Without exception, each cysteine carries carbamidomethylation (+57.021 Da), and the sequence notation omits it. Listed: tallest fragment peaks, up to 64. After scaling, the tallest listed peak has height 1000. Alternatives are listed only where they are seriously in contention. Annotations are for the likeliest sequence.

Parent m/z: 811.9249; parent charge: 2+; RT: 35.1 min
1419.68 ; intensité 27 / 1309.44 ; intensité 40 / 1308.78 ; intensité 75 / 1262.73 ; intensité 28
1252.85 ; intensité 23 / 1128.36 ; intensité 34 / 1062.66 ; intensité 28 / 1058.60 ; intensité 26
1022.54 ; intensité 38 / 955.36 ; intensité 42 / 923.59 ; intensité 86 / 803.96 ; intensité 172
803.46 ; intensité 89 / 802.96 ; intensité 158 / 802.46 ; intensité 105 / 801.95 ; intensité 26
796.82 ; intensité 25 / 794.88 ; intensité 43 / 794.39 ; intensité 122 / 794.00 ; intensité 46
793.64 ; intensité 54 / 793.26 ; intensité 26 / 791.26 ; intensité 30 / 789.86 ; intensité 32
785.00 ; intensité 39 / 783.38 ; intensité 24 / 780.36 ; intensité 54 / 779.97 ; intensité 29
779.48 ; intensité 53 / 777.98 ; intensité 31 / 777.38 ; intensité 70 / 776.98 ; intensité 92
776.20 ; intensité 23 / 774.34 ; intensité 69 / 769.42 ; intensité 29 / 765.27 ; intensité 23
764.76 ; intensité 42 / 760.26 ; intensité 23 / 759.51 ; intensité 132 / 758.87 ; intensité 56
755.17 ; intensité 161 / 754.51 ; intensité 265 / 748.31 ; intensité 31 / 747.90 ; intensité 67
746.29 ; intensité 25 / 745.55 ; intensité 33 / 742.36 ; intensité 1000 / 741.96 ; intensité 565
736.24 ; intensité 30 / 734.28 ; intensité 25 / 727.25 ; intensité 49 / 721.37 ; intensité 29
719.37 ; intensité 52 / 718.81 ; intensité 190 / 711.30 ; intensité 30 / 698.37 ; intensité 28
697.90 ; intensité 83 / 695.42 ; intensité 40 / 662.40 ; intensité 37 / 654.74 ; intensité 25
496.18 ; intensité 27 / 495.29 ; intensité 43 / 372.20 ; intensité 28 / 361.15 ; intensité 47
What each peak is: 372.20 = b4 | 495.29 = y4 | 695.42 = y6 | 718.81 = y13 2+ | 754.51 = y14 2+ | 802.96 = precursor-H2O 2+ | 923.59 = y8 | 1022.54 = y9 | 1308.78 = y12
ID: DAKGNDVDLSIYKGK (99%)
Monoisotopic mass: 1621.8312 Da
Error: +2.5 ppm
Bonds covered: 8 of 14
Measured neutral mass: 1621.835 Da
Stretches of unproven order: N5-D6, D8-L9, S10-I11, Y12-K15

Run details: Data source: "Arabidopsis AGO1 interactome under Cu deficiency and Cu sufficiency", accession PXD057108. The sample was obtained from Arabidopsis thaliana. The protein sample was treated with trypsin for digestion. Mass spectrometer: Orbitrap Fusion. Fragmentation method: CID. MS2 resolution: low (0.5 m/z tolerance).